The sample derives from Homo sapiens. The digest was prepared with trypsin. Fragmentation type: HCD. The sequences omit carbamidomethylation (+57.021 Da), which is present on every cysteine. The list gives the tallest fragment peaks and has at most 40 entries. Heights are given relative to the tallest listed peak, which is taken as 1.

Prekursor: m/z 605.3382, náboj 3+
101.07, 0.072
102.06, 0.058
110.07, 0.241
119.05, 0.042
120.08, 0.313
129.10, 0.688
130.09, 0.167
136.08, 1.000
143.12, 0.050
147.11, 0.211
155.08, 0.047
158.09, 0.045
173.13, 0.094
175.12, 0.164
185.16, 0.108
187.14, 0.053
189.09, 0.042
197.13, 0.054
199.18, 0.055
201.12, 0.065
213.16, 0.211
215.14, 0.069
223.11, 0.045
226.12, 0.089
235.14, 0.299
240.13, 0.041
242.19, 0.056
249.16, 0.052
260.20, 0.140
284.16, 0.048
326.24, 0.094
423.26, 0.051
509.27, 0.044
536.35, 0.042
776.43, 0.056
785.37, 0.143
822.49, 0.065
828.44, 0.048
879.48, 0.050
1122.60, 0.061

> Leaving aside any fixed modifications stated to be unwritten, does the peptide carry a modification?
No.

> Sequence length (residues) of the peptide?
The peptide is 15 residues long.

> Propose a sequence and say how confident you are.
VYSTLKDKDVELYLK
Posterior probability: 0.99

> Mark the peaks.
147.11 y1, 260.20 y2, 423.26 y3, 536.35 y4, 879.48 y7, 1122.60 y9, 776.43 y13++, 129.10 y1-H2O, 130.09 y1-NH3, 242.19 y2-H2O, 235.14 a2, 102.06 Imm-E, 136.08 Imm-Y

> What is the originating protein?
TBC1 domain family member 13 (TBC1D13, Q9NVG8), residues 291 to 305.

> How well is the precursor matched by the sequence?
Using the theoretical m/z of 605.3364, one obtains an error of +3.0 ppm.